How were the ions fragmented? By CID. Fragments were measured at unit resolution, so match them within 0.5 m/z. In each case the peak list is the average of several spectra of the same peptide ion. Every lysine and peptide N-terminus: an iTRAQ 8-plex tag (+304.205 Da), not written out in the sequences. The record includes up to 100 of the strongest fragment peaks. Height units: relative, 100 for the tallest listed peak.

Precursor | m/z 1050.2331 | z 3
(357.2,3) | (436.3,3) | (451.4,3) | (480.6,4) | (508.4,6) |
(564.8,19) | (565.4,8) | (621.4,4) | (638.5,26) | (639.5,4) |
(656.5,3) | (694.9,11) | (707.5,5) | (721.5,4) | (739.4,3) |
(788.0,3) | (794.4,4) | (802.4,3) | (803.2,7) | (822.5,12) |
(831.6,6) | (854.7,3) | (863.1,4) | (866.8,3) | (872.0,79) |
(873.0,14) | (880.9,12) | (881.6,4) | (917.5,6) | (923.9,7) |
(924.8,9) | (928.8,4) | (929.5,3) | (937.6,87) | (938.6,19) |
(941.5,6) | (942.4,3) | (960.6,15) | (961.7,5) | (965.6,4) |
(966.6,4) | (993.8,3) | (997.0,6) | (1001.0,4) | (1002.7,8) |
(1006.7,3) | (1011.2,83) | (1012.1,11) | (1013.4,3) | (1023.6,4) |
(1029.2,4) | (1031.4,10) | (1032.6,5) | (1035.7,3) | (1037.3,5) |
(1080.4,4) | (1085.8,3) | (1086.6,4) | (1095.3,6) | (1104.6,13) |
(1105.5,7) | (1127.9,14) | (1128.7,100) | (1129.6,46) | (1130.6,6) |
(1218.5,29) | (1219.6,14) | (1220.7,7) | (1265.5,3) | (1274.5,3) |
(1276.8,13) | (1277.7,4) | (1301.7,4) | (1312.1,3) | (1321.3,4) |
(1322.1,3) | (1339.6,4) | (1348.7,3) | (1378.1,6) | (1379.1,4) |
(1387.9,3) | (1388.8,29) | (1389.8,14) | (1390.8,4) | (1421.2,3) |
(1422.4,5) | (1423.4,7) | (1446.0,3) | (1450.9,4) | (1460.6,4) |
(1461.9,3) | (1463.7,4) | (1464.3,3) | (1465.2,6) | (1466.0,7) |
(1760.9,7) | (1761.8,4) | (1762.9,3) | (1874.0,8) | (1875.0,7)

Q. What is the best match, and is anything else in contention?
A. MSIASFYNPGSDSVIFPAPELIGK (high, 99%)

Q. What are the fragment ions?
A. 436.3 (b(1)), 451.4 (y(1)), 508.4 (y(2)), 564.8 (y(8)²⁺), 621.4 (y(3)), 638.5 (y(9)²⁺), 694.9 (y(10)²⁺), 707.5 (b(4)), 794.4 (b(5)), 822.5 (b(13)-H2O²⁺), 872.0 (b(14)-H2O²⁺), 880.9 (b(14)²⁺), 917.5 (y(15)²⁺), 937.6 (b(15)²⁺), 941.5 (b(6)), 942.4 (b(6) isotope), 960.6 (y(6)), 961.7 (y(6) isotope), 1011.2 (b(16)²⁺), 1104.6 (b(7) or y(18)²⁺), 1128.7 (y(8)), 1129.6 (y(8) isotope), 1218.5 (b(8)), 1219.6 (b(8) isotope), 1321.3 (b(22)²⁺), 1388.8 (y(10)), 1389.8 (y(10) isotope), 1760.9 (b(14)), 1761.8 (b(14) isotope), 1874.0 (b(15)), 1875.0 (b(15) isotope)

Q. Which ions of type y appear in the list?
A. y1, y2, y3, y6, y8, y9, y10 and y15.